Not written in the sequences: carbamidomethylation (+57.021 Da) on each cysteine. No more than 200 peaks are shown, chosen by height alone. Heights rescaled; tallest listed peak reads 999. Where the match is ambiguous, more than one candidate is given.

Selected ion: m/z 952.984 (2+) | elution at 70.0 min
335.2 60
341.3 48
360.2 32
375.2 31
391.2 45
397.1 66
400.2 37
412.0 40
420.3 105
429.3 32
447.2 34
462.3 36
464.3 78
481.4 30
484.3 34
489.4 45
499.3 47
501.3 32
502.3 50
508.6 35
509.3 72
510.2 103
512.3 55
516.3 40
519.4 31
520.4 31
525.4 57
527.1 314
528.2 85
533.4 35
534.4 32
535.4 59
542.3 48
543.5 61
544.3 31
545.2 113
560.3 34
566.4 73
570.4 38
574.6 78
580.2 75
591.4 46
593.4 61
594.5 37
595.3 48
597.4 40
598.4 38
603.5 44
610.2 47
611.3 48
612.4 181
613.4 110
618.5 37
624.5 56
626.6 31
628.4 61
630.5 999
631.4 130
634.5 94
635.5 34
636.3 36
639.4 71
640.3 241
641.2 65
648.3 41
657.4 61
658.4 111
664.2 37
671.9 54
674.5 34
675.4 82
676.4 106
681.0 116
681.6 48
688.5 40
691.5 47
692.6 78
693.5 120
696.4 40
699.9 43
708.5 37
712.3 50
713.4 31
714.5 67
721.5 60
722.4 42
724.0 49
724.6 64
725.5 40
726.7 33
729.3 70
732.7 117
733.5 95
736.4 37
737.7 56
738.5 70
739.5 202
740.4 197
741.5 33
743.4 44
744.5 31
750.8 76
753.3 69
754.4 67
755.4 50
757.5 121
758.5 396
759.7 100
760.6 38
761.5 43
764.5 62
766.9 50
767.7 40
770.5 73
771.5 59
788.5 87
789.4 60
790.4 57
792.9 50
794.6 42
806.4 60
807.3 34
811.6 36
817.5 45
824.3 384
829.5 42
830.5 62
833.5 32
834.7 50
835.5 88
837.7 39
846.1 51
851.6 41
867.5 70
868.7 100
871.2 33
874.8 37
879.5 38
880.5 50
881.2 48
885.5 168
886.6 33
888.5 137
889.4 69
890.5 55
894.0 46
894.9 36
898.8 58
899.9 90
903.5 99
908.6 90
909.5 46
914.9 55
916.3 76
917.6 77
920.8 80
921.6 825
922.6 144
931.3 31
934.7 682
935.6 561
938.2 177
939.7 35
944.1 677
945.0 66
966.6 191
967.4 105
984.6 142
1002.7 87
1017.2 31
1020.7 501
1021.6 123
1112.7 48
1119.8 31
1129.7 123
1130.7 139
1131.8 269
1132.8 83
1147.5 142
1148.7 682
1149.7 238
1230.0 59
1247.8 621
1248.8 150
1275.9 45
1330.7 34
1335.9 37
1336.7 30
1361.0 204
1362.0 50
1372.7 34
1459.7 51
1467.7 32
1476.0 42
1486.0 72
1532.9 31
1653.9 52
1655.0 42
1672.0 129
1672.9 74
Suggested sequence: EENGDIVQVYKPIGESK [near certain]
Calculated mass: 1903.9527 Da
Intensity explained: 49%
From protein: Surfactin synthase subunit 2 (srfAB, Q04747)
Protein positions: 3178-3194
Protein's organism: Bacillus subtilis
Residues the ladder does not order: G14-E15, S16-K17
Matched peaks: 420.3: y4; 533.4: y5; 630.5: y6; 758.5: y7; 921.6: y8; 1020.7: y9; 1148.7: y10; 1247.8: y11; 1361.0: y12; 681.0: y12²⁺; 1476.0: y13; 1532.9: y14; 824.3: y15²⁺; 888.5: y16²⁺; 545.2: b5; 658.4: b6; 757.5: b7; 885.5: b8; 984.6: b9; 1147.5: b10; 1486.0: b13; 1672.0: b15; 516.3: y5-NH3; 612.4: y6-H2O; 1002.7: y9-H2O; 1131.8: y10-NH3; 640.3: b6-H2O; 739.5: b7-H2O; 867.5: b8-H2O; 966.6: b9-H2O; 1129.7: b10-H2O; 1653.9: b15-H2O; 1130.7: y10-H2O or b10-NH3; 944.1: precursor-H2O²⁺; 631.4: y6 M+1; 641.2: b6-H2O M+1; 886.6: b8 M+1; 922.6: y8 M+1; 967.4: b9-H2O M+1; 1021.6: y9 M+1; 1132.8: y10-NH3 M+1; 1149.7: y10 M+1; 1248.8: y11 M+1; 1362.0: y12 M+1; 1672.9: b15 M+1

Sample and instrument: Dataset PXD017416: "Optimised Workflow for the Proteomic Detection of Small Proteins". The sample under study is from Bacillus subtilis subsp. subtilis str. 168. Sample conditions: strain: 168 trp+; material: cells; extract: trypsin digest; method: LTQ Orbitrap Elite, CID. Proteolysis: trypsin. Ion dissociation was performed by CID. Expect fragment mass errors of up to 0.5 m/z.